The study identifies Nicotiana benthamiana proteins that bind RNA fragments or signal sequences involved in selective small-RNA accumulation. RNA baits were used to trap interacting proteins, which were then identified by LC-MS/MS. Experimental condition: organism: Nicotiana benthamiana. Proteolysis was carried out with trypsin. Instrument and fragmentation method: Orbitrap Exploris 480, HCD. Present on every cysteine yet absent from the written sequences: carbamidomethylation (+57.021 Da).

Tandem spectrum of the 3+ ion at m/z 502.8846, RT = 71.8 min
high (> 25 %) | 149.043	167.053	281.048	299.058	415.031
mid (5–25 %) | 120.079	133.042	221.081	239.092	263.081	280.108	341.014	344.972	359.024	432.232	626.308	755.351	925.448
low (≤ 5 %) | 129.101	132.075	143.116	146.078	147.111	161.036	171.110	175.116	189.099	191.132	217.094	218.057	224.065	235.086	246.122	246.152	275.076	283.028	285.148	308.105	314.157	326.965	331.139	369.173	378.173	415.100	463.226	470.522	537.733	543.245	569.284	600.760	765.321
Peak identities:
mz,ion
175.12,y1
246.15,y2
432.23,y3
569.28,y4
285.15,y4²⁺
626.31,y5
755.35,y6
378.17,y6²⁺
925.45,y8
463.23,y8²⁺
543.25,y9²⁺
308.11,b2
369.17,y6-H2O²⁺
133.04,a1
280.11,a2
120.08,imm F
Potential peptides:
- CFNCGLEGHWAR: very high, 99%
Modifications: only the fixed ones | Elemental formula: C64H91N21O18S2 | Monoisotopic mass: 1505.6292 Da | Error: +1.8 ppm | Intensity explained: 20% | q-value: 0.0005